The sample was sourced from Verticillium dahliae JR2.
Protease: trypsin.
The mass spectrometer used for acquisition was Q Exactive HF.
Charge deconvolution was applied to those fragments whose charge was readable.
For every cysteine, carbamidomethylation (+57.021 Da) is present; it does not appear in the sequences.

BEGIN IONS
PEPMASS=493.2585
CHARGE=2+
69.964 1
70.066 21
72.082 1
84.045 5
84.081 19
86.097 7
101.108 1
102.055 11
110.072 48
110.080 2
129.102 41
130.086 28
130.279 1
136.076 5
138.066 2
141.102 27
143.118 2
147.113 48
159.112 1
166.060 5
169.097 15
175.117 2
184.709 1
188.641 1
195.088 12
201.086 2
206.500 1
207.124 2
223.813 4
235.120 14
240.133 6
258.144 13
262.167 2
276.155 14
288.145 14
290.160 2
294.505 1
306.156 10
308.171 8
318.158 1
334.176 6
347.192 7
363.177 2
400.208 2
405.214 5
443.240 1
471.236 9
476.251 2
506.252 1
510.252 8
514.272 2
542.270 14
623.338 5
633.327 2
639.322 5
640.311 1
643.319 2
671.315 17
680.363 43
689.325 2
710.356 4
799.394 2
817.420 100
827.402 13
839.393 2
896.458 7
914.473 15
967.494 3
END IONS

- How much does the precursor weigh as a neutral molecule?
  First m/z − 1.00728, then × 2: 984.502 Da.

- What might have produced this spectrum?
  APHGLYAEK
Reliability: very strong
Lower-ranked matches: none close

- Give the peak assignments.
  147.11 y1+, 276.16 y2+, 347.19 y3+, 510.25 y4+, 623.34 y5+, 680.36 y6+, 817.42 y7+, 914.47 y8+, 169.10 b2+, 306.16 b3+, 363.18 b4+, 639.32 b6+, 710.36 b7+, 129.10 y1-H2O+, 130.09 y1-NH3+, 258.14 y2-H2O+, 400.21 y7-H2O++, 896.46 y8-H2O+, 288.15 b3-H2O+, 141.10 a2+, 195.09 HG internal, 201.09 AE internal, 207.12 PH-CO internal, 235.12 PH internal, 308.17 HGL internal, 334.18 GLY internal, 405.21 GLYA internal, 471.24 HGLY internal, 70.07 imm P, 84.05 imm E-H2O, 84.08 imm K-NH3, 86.10 imm L/I, 101.11 imm K, 102.06 imm E, 110.07 imm H, 136.08 imm Y

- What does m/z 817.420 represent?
  m/z 817.420 is identified as y7+, representing the last 7 residues (HGLYAEK), charge 1+.

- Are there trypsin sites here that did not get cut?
  Zero missed sites.

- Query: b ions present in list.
  b2, b3, b4, b6 and b7.

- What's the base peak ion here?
  m/z: 817.420 | Ion: y7+ | Description: the last 7 residues (HGLYAEK), charge 1+